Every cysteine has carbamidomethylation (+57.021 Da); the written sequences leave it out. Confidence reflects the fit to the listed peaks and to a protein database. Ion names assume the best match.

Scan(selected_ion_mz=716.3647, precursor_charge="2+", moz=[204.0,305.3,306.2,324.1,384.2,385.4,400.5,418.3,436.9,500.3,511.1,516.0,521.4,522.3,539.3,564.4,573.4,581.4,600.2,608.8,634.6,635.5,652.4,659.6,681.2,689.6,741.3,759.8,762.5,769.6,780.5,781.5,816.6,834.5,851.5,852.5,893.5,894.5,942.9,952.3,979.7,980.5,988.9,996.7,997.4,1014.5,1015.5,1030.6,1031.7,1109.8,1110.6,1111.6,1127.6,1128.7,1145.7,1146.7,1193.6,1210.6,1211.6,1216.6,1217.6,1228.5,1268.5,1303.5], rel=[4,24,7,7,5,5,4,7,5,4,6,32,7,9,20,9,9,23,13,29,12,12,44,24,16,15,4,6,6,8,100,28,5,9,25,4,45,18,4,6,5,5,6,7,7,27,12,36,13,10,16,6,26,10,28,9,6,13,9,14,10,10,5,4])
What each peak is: y(2) (204.0); y(3) (305.3); y(4) (418.3); y(5) (581.4); y(7) (780.5); y(8) (893.5); y(9) (1030.6); y(9)²⁺ (516.0); y(10) (1145.7); y(10)²⁺ (573.4); y(11) (1216.6); y(11)²⁺ (608.8); y(12)²⁺ (659.6); b(5) (539.3); b(6) (652.4); b(8) (851.5); b(9) (1014.5); b(10) (1127.6); b(11) (1228.5); y(7)-H2O (762.5); b(4)-H2O (384.2); b(5)-H2O (521.4); b(5)-NH3 (522.3); b(8)-NH3 (834.5); b(9)-H2O (996.7); b(10)-NH3 (1110.6); b(11)-H2O (1210.6); y(7) 13C (781.5); b(8) 13C (852.5); y(8) 13C (894.5); b(9) 13C (1015.5); y(9) 13C (1031.7); b(10)-NH3 13C (1111.6); y(10) 13C (1146.7); b(11)-H2O 13C (1211.6); y(11) 13C (1217.6)
First choice: NTADHIAQYLTGK
Confidence in the match: 99%
Mods: none
Intensity explained: 78%
Cleavages seen: 10 of 12
Measured neutral mass: 1430.715 Da
Residues whose order the peaks leave open: A7-Q8, G12-K13

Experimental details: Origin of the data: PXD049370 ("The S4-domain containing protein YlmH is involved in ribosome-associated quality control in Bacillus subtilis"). The origin of the sample is Bacillus subtilis subsp. subtilis str. 168. Proteolysis was carried out with trypsin. The spectra were recorded on Q Exactive Plus. Expect fragment mass errors of up to 0.5 m/z.